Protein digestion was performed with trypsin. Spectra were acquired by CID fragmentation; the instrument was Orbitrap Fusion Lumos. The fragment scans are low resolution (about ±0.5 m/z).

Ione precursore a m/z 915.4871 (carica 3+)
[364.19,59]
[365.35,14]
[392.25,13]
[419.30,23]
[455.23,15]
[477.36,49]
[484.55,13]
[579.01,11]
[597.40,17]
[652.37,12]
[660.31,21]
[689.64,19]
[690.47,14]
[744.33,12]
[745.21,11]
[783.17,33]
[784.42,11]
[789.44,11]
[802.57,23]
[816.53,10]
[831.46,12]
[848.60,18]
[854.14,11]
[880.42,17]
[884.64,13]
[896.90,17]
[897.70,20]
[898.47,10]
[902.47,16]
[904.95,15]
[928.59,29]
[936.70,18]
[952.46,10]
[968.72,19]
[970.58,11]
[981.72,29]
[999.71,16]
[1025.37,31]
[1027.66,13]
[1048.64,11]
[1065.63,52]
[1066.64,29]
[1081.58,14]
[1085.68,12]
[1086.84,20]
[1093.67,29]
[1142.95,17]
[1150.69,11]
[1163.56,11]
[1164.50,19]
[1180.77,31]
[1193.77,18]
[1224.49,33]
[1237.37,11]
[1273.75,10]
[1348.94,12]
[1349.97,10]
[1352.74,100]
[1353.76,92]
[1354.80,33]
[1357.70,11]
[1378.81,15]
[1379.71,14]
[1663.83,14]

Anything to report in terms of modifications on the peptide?
No.

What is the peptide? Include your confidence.
AIIFNHSGQIVSVGQKEFEQIFPR [99%]

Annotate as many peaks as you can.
{"y8+": 1065.63, "y13++": 783.17, "y21++": 1224.49, "b11+": 1180.77, "y18++": 1025.37, "y17++": 981.72, "y19++": 1093.67, "y8+ isotope": 1066.64, "y3+": 419.30, "y5+": 660.31, "b9+": 968.72, "y9+": 1193.77, "y7+": 936.70, "y9++": 597.40, "b17++": 904.95, "y11+": 1378.81, "y11+ isotope": 1379.71, "b10+": 1081.58, "y14+": 1663.83, "b7++": 392.25, "b22++": 1237.37, "y8-NH3+": 1048.64, "b21++ or b11-NH3+": 1163.56, "y6+": 789.44, "y20++": 1150.69}

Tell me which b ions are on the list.
b7, b9, b10, b11, b17 and b22.